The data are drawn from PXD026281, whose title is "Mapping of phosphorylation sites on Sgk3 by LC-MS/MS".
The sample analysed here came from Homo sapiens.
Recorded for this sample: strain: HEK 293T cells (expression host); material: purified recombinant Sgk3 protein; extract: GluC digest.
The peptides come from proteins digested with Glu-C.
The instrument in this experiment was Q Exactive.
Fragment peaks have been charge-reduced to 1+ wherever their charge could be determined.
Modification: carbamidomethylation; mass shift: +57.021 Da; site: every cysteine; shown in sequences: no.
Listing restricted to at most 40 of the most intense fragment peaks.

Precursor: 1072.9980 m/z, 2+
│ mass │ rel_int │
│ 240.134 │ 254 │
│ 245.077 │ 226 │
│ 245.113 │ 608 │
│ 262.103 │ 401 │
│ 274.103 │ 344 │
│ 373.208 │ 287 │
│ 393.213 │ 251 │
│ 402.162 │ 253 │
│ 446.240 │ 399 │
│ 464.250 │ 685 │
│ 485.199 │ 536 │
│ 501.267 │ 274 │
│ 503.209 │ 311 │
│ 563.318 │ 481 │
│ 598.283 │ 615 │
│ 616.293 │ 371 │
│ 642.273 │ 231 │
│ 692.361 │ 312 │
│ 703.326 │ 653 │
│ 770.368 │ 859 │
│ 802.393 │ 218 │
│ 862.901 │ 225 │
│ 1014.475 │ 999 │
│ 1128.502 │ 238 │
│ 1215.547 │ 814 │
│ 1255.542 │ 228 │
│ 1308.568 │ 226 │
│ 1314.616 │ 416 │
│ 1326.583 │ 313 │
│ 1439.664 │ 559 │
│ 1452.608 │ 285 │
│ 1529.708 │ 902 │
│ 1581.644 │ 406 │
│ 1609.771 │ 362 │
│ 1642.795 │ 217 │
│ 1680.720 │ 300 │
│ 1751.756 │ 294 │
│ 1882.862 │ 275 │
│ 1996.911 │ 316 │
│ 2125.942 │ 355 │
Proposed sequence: SGEQTISQVSNPDVSDQKPE 99%
Modified residues: none
Molecular formula: C87H141N25O38
Monoisotopic mass: 2143.9869 Da
Precursor mass error: -2.6 ppm
Explained intensity: 53%
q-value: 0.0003
Protein's organism: Homo sapiens
Observed mass: 2143.981 Da
Order taken from the database: S1-E3, S10-N11, P12-D13, V14-S15, P19-E20
Annotation:
245.113 y2
274.103 b3
373.208 y3
402.162 b4
485.199 b5-H2O
501.267 y4
503.209 b5
598.283 b6-H2O
616.293 b6
642.273 internal PDVSDQ
703.326 b7
802.393 y7
1014.475 y9
1215.547 y11
1314.616 y12
1326.583 b13-NH3
1529.708 b15
1642.795 y15
1882.862 b18-H2O